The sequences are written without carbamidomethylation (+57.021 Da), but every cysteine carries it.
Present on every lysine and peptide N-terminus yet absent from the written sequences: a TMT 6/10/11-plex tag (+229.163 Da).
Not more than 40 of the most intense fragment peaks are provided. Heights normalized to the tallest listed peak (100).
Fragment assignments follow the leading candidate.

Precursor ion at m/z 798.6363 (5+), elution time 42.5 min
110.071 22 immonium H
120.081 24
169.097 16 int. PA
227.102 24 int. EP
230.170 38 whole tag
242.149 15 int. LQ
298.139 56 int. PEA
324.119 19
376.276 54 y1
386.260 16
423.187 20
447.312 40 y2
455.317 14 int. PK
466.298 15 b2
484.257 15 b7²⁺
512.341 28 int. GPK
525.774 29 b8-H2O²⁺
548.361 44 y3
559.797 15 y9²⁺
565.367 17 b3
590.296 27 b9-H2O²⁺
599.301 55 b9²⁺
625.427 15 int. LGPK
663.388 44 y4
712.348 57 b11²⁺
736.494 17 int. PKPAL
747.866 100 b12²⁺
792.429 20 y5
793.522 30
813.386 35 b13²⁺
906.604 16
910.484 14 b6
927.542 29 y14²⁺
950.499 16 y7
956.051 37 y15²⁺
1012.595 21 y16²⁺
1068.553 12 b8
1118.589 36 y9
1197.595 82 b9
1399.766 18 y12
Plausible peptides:
- VHVSEEGTEPEAMLQVLGPKPALPAGTEDTAK 0.99
Mods: only the fixed ones | Elemental formula: C167[13C]12H293N40[15N]3O56S | Calculated monoisotopic mass: 3988.1436 Da | Error: +0.4 ppm | Matched intensity: 90% | Backbone bonds with an ion: 20 of 31 | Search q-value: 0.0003 | Source protein: Gelsolin (GSN, P06396) | Position in protein: 258-289 | Taxon: Homo sapiens | Observed mass: 3988.145 Da | Residues the ladder does not order: V1-H2, S4-E6, P10-E11, L14-V16, P19-K20, P21-L23, P24-A25, G26-T27

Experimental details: Sample from Homo sapiens. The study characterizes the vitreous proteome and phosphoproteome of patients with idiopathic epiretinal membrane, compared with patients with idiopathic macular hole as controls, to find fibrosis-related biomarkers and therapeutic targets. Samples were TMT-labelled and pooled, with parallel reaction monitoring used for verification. Conditions of this sample: material: vitreous humor. The proteins were cleaved with trypsin. The instrument in this experiment was Orbitrap Exploris 480; ions were fragmented by HCD.